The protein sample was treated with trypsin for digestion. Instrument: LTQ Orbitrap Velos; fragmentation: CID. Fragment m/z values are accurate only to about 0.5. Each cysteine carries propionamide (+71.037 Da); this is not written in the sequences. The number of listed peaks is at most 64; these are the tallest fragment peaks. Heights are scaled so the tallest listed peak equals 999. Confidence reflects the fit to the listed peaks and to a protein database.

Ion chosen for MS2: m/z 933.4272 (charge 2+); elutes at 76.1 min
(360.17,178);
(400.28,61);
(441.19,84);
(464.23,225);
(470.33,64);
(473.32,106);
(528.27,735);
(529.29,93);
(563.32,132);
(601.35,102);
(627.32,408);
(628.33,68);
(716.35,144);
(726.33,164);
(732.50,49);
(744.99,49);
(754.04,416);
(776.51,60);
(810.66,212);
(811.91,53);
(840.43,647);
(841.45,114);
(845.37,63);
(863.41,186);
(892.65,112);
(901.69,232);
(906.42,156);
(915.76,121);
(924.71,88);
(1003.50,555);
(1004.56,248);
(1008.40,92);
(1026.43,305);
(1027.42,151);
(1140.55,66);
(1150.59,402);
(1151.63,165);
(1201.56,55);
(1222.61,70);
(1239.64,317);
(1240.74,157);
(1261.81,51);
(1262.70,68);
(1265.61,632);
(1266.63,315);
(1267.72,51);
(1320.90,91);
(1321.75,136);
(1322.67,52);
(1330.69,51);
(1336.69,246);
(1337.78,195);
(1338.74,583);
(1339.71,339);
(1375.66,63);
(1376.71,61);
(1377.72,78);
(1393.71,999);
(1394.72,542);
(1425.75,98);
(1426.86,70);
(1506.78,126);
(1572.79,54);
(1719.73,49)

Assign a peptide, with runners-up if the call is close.
1. MDILGADFYNVVSM[Oxidation]M[Oxidation]K [99%]

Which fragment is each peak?
360.17 b_3 | 441.19 y_3 | 473.32 b_4 | 528.27 y_4 | 529.29 y_4 iso1 | 601.35 b_6 | 627.32 y_5 | 628.33 y_5 iso1 | 716.35 b_7 | 726.33 y_6 | 744.99 y_13-H2O(2+) | 754.04 y_13(2+) | 810.66 y_14(2+) | 840.43 y_7 | 841.45 y_7 iso1 | 845.37 b_8-H2O | 863.41 b_8 | 924.71 parent-H2O(2+) | 1003.50 y_8 | 1004.56 y_8 iso1 | 1008.40 b_9-H2O | 1026.43 b_9 | 1027.42 b_9 iso1 | 1140.55 b_10 | 1150.59 y_9 | 1151.63 y_9 iso1 | 1222.61 b_11-NH3 | 1239.64 b_11 | 1240.74 b_11 iso1 | 1265.61 y_10 | 1266.63 y_10 iso1 | 1321.75 b_12-NH3 | 1322.67 b_12-NH3 iso1 | 1336.69 y_11 | 1337.78 y_11 iso1 | 1338.74 b_12 | 1339.71 b_12 iso1 | 1375.66 y_12-H2O | 1393.71 y_12 | 1394.72 y_12 iso1 | 1425.75 b_13 | 1426.86 b_13 iso1 | 1506.78 y_13 | 1572.79 b_14 | 1719.73 b_15

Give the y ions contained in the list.
y3, y4, y5, y6, y7, y8, y9, y10, y11, y12, y13 and y14.

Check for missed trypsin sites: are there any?
The peptide contains none.